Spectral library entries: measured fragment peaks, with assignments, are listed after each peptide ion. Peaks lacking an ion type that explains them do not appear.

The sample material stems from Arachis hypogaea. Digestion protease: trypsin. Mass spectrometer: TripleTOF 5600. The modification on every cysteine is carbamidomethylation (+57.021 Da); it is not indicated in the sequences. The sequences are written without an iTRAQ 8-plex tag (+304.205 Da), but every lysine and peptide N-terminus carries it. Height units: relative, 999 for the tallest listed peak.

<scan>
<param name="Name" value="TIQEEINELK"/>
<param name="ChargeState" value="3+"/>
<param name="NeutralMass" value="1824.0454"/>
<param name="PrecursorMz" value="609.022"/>
<mz>305.213 406.256 451.317 452.285 491.356 501.331 519.340 564.392 647.393 675.433 693.444 748.449 776.450 807.482 905.491 1018.572</mz>
<RelativeIntensity>419 634 999 85 72 137 473 261 312 93 143 111 267 231 448 156</RelativeIntensity>
<label>"whole tag" "b1" "y1" "y5-NH3^2" "a2" "b2-H2O" "b2" "y2" "b3" "y3-H2O" "y3" "a4" "b4" "y4" "b5" "b6"</label>
</scan>
How sure: 99%

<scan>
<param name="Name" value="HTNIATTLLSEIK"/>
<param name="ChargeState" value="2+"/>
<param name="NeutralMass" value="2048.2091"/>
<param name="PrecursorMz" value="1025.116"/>
<mz>305.211 451.322 513.292 564.403 657.351 693.452 770.447 780.468 841.469 942.513 1107.684 1138.658 1156.666 1279.785 1485.841</mz>
<RelativeIntensity>474 999 149 350 323 200 329 776 273 272 199 354 248 321 554</RelativeIntensity>
<label>"whole tag" "y1" "b7-H2O^2" "y2" "b3" "y3" "b4" "y4" "b5" "b6" "y7" "b8-H2O" "b8" "y9" "b11"</label>
</scan>
How sure: 99%

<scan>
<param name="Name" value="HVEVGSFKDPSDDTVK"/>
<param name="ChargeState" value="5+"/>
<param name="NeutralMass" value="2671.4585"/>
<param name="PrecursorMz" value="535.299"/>
<mz>110.070 305.211 442.272 451.313 521.794 530.785 550.393 670.377 769.446 951.501 1492.896 1607.903</mz>
<RelativeIntensity>779 555 184 999 156 226 156 237 103 95 82 148</RelativeIntensity>
<label>"imm. H" "whole tag" "b1" "y1" "b7-H2O^2" "b7^2" "y2" "b3" "b4" "y6-NH3" "b8" "b9"</label>
</scan>
How sure: 99%